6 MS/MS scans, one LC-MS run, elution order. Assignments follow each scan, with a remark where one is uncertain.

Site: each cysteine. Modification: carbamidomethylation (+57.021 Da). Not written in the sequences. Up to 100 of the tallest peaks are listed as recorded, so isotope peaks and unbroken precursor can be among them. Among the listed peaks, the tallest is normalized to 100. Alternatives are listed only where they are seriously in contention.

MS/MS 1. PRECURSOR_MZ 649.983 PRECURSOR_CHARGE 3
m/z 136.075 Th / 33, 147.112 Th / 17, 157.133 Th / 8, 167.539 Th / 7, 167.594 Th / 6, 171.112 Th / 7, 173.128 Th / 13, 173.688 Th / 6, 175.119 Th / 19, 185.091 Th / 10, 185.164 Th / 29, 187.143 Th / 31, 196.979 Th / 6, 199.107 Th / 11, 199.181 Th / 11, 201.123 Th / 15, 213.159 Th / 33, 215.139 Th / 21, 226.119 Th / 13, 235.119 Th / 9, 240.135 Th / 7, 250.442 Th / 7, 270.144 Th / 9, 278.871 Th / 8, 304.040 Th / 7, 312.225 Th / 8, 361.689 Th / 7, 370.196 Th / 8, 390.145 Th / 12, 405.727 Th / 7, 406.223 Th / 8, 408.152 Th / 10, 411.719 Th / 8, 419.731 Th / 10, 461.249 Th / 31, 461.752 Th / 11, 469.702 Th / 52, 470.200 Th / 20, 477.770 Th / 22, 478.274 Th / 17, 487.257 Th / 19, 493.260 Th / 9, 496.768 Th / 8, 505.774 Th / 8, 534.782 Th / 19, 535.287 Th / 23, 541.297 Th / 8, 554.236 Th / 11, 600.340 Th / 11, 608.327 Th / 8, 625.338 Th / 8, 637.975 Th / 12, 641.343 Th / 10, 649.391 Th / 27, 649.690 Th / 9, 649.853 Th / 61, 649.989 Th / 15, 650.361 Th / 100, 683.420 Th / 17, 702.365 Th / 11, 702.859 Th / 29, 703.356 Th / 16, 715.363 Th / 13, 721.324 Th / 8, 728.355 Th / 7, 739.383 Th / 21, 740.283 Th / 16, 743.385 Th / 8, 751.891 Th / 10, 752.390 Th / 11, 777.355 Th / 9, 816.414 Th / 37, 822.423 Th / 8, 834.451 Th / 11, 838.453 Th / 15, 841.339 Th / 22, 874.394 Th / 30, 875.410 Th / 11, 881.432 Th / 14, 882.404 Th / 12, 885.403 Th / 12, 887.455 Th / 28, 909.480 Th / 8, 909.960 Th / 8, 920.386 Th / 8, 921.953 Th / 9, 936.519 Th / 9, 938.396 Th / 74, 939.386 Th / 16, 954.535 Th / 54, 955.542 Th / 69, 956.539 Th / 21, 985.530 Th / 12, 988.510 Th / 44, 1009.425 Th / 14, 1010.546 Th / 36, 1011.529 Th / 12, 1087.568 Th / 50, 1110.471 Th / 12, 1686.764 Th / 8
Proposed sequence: [+26.0157]-KGHYLNVTAPTADEMM[+15.9949]K
Confidence: unlikely
Other contenders: [+26.0157]-KGHYLNVTAPTADEM[+15.9949]MK - unlikely
Measured neutral mass: 1946.927 Da
Fragment ions (first sequence):
147.112	y(1)
554.236	y(4)
740.283	y(6)
841.339	y(7)
938.396	y(8)
469.702	y(8)++
1009.425	y(9)
1110.471	y(10)
625.338	b(5)
739.383	b(6)
370.196	b(6)++
838.453	b(7)
419.731	b(7)++
1010.546	b(9)
505.774	b(9)++
874.394	y(8)-CH4SO
920.386	y(8)-H2O
608.327	b(5)-NH3
361.689	b(6)-NH3++
461.249	b(8)-H2O++
496.768	b(9)-H2O++
270.144	TAP internal
136.075	Imm-Y
461.752	b(8)-H2O++ isotope
470.200	y(8)++ isotope

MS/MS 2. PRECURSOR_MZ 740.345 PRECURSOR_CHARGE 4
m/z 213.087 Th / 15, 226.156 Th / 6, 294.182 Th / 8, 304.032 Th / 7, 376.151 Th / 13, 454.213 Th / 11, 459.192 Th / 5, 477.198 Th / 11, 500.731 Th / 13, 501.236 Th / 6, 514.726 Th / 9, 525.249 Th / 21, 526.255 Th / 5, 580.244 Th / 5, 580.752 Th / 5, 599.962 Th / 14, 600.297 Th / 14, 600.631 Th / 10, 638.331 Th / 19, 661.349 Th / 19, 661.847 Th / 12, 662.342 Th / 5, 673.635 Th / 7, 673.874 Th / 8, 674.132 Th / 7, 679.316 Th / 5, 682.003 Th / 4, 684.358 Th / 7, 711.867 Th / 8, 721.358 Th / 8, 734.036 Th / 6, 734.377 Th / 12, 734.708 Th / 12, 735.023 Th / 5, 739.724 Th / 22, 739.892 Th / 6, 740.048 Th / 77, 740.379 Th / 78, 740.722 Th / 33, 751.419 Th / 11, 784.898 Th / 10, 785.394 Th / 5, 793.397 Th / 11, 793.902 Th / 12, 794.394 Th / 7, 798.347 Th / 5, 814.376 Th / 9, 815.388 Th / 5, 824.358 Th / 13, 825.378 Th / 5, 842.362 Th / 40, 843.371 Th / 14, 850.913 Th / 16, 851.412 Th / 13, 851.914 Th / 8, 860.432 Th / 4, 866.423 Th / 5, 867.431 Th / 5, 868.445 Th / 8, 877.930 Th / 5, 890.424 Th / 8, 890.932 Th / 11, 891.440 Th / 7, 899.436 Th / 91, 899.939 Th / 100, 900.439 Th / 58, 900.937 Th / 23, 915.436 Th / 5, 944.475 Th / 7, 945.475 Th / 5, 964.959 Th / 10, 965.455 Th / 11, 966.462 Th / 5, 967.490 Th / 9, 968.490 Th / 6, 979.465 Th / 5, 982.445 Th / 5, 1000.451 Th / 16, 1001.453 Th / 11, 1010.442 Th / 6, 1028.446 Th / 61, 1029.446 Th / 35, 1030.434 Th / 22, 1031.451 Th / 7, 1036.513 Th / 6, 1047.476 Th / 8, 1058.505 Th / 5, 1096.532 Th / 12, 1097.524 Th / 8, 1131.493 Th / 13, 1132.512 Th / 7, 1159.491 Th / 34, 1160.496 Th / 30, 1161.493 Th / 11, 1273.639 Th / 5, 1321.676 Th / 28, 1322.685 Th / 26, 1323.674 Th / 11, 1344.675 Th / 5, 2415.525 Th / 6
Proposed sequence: EYRETYWMPDYTPKETDILACFK picked at isotope +2
Confidence: confident
Other contenders: -
Mods: only the fixed ones
Bond coverage: 14 of 22
Measured neutral mass: 2957.351 Da (M+2 peak)
Fragment ions:
294.182	y(2)
454.213	y(3)
525.249	y(4)
638.331	y(5)
751.419	y(6)
967.490	y(8)
1096.532	y(9)
1321.676	y(11)
661.349	y(11)++
711.867	y(12)++
793.397	y(13)++
850.913	y(14)++
899.436	y(15)++
599.962	y(15)+++
964.959	y(16)++
842.362	b(6)
1028.446	b(7)
514.726	b(7)++
1159.491	b(8)
580.244	b(8)++
734.377	y(6)-NH3
784.898	y(13)-NH3++
890.424	y(15)-H2O++
890.932	y(15)-NH3++
824.358	b(6)-H2O
1010.442	b(7)-H2O
814.376	a(6)
1000.451	a(7)
1131.493	a(8)
213.087	PD internal
226.156	PK internal
376.151	PDY internal
477.198	PDYT internal
684.358	PKETDI internal
526.255	y(4) isotope
600.297	y(15)+++ isotope
600.631	y(15)+++ 2nd isotope
661.847	y(11)++ isotope
785.394	y(13)-NH3++ isotope
793.902	y(13)++ isotope
843.371	b(6) isotope
851.412	y(14)++ isotope
851.914	y(14)++ 2nd isotope
891.440	y(15)-NH3++ isotope
899.939	y(15)++ isotope
900.439	y(15)++ 2nd isotope
900.937	y(15)++ 3rd isotope
965.455	y(16)++ isotope
968.490	y(8) isotope
1001.453	a(7) isotope
1029.446	b(7) isotope
1160.496	b(8) isotope
1161.493	b(8) 2nd isotope
1322.685	y(11) isotope

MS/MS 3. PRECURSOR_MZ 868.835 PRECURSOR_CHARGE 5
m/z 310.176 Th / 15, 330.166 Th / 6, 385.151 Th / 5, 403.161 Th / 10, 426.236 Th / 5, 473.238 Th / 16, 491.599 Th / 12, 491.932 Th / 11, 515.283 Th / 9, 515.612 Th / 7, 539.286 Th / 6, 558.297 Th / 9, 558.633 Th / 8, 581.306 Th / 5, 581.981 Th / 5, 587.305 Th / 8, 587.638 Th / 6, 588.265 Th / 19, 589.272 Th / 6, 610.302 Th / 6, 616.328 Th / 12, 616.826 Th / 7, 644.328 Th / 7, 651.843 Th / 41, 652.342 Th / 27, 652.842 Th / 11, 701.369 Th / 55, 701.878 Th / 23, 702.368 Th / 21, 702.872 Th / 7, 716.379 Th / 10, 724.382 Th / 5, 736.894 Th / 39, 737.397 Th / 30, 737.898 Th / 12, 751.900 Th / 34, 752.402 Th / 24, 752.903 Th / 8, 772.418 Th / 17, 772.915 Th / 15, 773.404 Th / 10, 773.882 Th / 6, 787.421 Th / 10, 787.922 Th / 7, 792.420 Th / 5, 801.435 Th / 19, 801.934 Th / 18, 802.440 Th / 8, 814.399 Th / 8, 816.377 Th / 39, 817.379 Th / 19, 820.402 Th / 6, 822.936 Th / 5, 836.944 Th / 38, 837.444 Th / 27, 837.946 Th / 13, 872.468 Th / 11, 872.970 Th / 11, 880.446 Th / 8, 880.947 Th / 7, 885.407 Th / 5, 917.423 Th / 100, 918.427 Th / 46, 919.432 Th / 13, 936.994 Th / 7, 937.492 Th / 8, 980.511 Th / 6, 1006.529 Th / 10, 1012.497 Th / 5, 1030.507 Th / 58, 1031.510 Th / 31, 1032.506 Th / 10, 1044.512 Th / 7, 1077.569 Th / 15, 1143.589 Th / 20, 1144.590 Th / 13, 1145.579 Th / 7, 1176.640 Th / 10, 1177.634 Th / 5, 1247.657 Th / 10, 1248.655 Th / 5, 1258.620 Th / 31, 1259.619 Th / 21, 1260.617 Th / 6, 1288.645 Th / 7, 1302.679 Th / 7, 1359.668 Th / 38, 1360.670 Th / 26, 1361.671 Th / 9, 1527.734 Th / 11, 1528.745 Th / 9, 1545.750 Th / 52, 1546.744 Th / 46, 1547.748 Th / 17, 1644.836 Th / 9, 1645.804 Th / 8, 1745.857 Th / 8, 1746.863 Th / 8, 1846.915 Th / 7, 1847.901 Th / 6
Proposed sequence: VTPQPGVPREEVAAAVAAESSTGTWTTVWTDLLTDLDYYK picked at isotope +2
Confidence: confident
Other contenders: -
Mods: none
Bond coverage: 20 of 39
Measured neutral mass: 4339.139 Da (M+2 peak)
Fragment ions:
310.176	y(2)
473.238	y(3)
588.265	y(4)
816.377	y(6)
917.423	y(7)
1030.507	y(8)
1143.589	y(9)
1258.620	y(10)
1359.668	y(11)
1545.750	y(12)
1745.857	y(14)
1846.915	y(15)
426.236	b(4)
716.379	b(14)++
751.900	b(15)++
801.435	b(16)++
836.944	b(17)++
872.468	b(18)++
936.994	b(19)++
980.511	b(20)++
1012.497	y(8)-H2O
1527.734	y(12)-H2O
814.399	y(13)-NH3++
587.305	b(11)-NH3++
792.420	b(16)-H2O++
1288.645	b(26)-NH3++
1645.804	b(32)-H2O++
330.166	TDL internal
385.151	WTD-H2O internal
403.161	WTD internal
589.272	y(4) isotope
752.402	b(15)++ isotope
752.903	b(15)++ 2nd isotope
801.934	b(16)++ isotope
802.440	b(16)++ 2nd isotope
817.379	y(6) isotope
837.444	b(17)++ isotope
837.946	b(17)++ 2nd isotope
872.970	b(18)++ isotope
918.427	y(7) isotope
919.432	y(7) 2nd isotope
937.492	b(19)++ isotope
1031.510	y(8) isotope
1032.506	y(8) 2nd isotope
1144.590	y(9) isotope
1259.619	y(10) isotope
1260.617	y(10) 2nd isotope
1360.670	y(11) isotope
1361.671	y(11) 2nd isotope
1528.745	y(12)-H2O isotope
1546.744	y(12) isotope
1547.748	y(12) 2nd isotope
1746.863	y(14) isotope

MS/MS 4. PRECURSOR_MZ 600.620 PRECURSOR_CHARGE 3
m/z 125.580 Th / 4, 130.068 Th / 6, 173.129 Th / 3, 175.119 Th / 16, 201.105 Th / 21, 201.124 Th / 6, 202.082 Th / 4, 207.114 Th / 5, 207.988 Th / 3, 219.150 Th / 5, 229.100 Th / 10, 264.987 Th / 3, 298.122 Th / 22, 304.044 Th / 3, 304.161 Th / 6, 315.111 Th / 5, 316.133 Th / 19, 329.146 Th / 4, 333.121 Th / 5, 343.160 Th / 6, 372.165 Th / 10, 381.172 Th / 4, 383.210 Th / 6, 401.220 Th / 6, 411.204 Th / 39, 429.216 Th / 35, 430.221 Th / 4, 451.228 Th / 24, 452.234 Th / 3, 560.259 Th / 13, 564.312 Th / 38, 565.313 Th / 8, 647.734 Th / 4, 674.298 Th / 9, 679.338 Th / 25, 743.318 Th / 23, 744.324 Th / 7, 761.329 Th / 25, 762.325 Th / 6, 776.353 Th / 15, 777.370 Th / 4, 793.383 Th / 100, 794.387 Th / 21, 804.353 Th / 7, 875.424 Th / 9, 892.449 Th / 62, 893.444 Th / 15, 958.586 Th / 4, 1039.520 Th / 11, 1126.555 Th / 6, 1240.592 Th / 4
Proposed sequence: [+26.0157]-AMSIMNSFVNDIFER
Confidence: probable
Other contenders: -
Mods: an acetaldehyde adduct on the N-terminus
Bond coverage: 13 of 14
Measured neutral mass: 1798.838 Da
Fragment ions:
175.119	y(1)
304.161	y(2)
451.228	y(3)
564.312	y(4)
679.338	y(5)
793.383	y(6)
892.449	y(7)
1039.520	y(8)
1126.555	y(9)
1240.592	y(10)
229.100	b(2)
316.133	b(3)
429.216	b(4)
560.259	b(5)
674.298	b(6)
761.329	b(7)
776.353	y(6)-NH3
875.424	y(7)-NH3
777.370	y(13)-H2O++
298.122	b(3)-H2O
411.204	b(4)-H2O
743.318	b(7)-H2O
201.105	a(2)
401.220	a(4)
173.129	SI-CO internal
201.124	SI internal
202.082	NS internal
315.111	MNS-H2O internal
329.146	VND internal
333.121	MNS internal
343.160	NDI internal
430.221	b(4) isotope
452.234	y(3) isotope
565.313	y(4) isotope
744.324	b(7)-H2O isotope
762.325	b(7) isotope
794.387	y(6) isotope
893.444	y(7) isotope

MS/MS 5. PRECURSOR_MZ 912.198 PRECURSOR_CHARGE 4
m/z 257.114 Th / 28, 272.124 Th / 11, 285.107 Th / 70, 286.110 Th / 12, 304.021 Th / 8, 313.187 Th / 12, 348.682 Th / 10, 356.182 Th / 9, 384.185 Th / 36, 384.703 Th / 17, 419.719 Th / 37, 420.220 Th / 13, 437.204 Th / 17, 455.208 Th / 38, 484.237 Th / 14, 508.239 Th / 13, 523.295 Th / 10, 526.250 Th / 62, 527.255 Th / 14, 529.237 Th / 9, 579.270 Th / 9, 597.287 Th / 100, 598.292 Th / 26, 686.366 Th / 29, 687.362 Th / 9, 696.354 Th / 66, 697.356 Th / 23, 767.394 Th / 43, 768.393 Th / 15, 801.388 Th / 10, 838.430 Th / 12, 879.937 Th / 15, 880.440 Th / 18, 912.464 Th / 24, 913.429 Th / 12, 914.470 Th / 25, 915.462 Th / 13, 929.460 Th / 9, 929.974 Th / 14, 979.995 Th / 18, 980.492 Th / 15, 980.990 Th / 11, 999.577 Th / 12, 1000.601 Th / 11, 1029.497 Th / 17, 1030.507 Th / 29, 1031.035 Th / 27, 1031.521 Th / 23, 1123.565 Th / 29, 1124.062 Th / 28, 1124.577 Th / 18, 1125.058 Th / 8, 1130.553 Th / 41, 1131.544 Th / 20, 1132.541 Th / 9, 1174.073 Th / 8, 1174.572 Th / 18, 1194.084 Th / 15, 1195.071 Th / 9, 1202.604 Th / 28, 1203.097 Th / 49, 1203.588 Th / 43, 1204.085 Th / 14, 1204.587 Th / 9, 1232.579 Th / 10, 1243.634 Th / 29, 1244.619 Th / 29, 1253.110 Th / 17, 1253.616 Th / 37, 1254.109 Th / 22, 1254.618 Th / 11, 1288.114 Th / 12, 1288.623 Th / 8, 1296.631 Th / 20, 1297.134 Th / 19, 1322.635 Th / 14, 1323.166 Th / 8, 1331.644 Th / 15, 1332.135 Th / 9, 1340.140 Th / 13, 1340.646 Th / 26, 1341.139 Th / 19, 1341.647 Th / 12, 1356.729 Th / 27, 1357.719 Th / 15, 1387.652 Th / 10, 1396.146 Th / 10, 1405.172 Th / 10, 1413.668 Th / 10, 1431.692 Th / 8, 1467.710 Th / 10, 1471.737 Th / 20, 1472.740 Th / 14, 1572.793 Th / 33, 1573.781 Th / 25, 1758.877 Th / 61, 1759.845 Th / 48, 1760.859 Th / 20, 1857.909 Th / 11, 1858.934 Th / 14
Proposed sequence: [+26.0157]-EEVAAAVAAESSTGTWTTVWTDLLTDLDYYKGR
Confidence: probable
Other contenders: -
Mods: an acetaldehyde adduct on the N-terminus
Bond coverage: 27 of 32
Measured neutral mass: 3644.763 Da
Fragment ions:
523.295	y(4)
686.366	y(5)
801.388	y(6)
914.470	y(7)
1029.497	y(8)
1130.553	y(9)
1243.634	y(10)
1356.729	y(11)
1471.737	y(12)
1572.793	y(13)
1758.877	y(14)
879.937	y(14)++
1857.909	y(15)
929.460	y(15)++
979.995	y(16)++
1030.507	y(17)++
1123.565	y(18)++
1174.073	y(19)++
1202.604	y(20)++
1253.110	y(21)++
1296.631	y(22)++
1340.140	y(23)++
285.107	b(2)
455.208	b(4)
526.250	b(5)
597.287	b(6)
696.354	b(7)
767.394	b(8)
838.430	b(9)
1194.084	y(20)-NH3++
1244.619	y(21)-NH3++
1288.114	y(22)-NH3++
1331.644	y(23)-NH3++
1396.146	y(24)-NH3++
1431.692	y(25)-NH3++
437.204	b(4)-H2O
508.239	b(5)-H2O
579.270	b(6)-H2O
257.114	a(2)
356.182	a(3)
272.124	AAE internal
313.187	VAAA internal
286.110	b(2) isotope
527.255	b(5) isotope
598.292	b(6) isotope
697.356	b(7) isotope
768.393	b(8) isotope
880.440	y(14)++ isotope
980.492	y(16)++ isotope
980.990	y(16)++ 2nd isotope
1124.062	y(18)++ isotope
1174.572	y(19)++ isotope
1203.097	y(20)++ isotope
1203.588	y(20)++ 2nd isotope
1204.085	y(20)++ 3rd isotope
1253.616	y(21)++ isotope
1254.109	y(21)++ 2nd isotope
1254.618	y(21)++ 3rd isotope
1288.623	y(22)-NH3++ isotope
1297.134	y(22)++ isotope
1332.135	y(23)-NH3++ isotope
1340.646	y(23)++ isotope
1341.139	y(23)++ 2nd isotope
1341.647	y(23)++ 3rd isotope
1472.740	y(12) isotope

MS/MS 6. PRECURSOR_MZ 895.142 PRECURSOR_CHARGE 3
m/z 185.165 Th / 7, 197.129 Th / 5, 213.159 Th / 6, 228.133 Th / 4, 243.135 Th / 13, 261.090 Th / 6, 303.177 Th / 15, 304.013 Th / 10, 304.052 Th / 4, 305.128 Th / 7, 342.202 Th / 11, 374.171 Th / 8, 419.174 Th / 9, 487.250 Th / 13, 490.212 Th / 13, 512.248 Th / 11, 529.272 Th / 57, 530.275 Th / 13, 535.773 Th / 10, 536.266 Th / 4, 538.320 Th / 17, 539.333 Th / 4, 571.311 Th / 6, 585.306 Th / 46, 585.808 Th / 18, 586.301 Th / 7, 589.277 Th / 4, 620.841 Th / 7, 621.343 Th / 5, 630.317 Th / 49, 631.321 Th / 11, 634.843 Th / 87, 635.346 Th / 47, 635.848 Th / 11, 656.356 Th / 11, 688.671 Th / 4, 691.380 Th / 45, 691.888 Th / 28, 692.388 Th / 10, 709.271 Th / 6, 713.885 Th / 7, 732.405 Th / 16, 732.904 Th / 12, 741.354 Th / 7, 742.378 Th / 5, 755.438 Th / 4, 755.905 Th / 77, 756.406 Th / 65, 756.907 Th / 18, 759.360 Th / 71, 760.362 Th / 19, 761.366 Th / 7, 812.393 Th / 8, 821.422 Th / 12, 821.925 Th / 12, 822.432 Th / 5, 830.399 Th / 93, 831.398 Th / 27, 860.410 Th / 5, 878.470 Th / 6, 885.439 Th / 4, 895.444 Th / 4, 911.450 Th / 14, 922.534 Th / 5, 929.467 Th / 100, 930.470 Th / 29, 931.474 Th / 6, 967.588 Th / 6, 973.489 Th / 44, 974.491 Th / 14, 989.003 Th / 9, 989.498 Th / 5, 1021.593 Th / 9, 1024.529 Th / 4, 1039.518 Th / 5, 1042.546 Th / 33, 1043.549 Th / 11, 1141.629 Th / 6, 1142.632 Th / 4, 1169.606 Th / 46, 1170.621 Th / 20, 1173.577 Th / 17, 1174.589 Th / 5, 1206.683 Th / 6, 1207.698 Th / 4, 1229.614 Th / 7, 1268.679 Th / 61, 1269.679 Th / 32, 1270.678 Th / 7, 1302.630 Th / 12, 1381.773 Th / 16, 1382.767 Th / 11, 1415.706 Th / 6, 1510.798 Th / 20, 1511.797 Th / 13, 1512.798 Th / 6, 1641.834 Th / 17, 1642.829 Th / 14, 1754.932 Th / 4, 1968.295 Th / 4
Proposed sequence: [+26.0157]-MFNAVDRLPVVIEMIVAETPEQR
Confidence: likely
Other contenders: -
Measured neutral mass: 2682.404 Da
Fragment ions:
303.177	y(2)
529.272	y(4)
630.317	y(5)
759.360	y(6)
830.399	y(7)
929.467	y(8)
1042.546	y(9)
1173.577	y(10)
1302.630	y(11)
1415.706	y(12)
305.128	b(2)
419.174	b(3)
490.212	b(4)
589.277	b(5)
860.410	b(7)
973.489	b(8)
487.250	b(8)++
535.773	b(9)++
1169.606	b(10)
585.306	b(10)++
1268.679	b(11)
634.843	b(11)++
1381.773	b(12)
691.380	b(12)++
1510.798	b(13)
755.905	b(13)++
1641.834	b(14)
821.422	b(14)++
1754.932	b(15)
512.248	y(4)-NH3
741.354	y(6)-H2O
812.393	y(7)-H2O
911.450	y(8)-H2O
1024.529	y(9)-H2O
185.165	VI-CO internal
197.129	PV internal
213.159	VI internal
243.135	IE internal
261.090	EM internal
342.202	VIE internal
374.171	IEM internal
538.320	PVVIE internal
530.275	y(4) isotope
585.808	b(10)++ isotope
631.321	y(5) isotope
635.346	b(11)++ isotope
635.848	b(11)++ 2nd isotope
691.888	b(12)++ isotope
692.388	b(12)++ 2nd isotope
756.406	b(13)++ isotope
756.907	b(13)++ 2nd isotope
760.362	y(6) isotope
761.366	y(6) 2nd isotope
821.925	b(14)++ isotope
822.432	b(14)++ 2nd isotope
831.398	y(7) isotope
930.470	y(8) isotope
931.474	y(8) 2nd isotope
974.491	b(8) isotope
1043.549	y(9) isotope
1174.589	y(10) isotope
1269.679	b(11) isotope
1270.678	b(11) 2nd isotope
1382.767	b(12) isotope
1511.797	b(13) isotope
1512.798	b(13) 2nd isotope
1642.829	b(14) isotope

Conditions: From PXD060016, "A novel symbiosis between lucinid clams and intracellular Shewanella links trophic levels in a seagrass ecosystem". Proteolytic enzyme: trypsin. Measured on Q Exactive HF (HCD).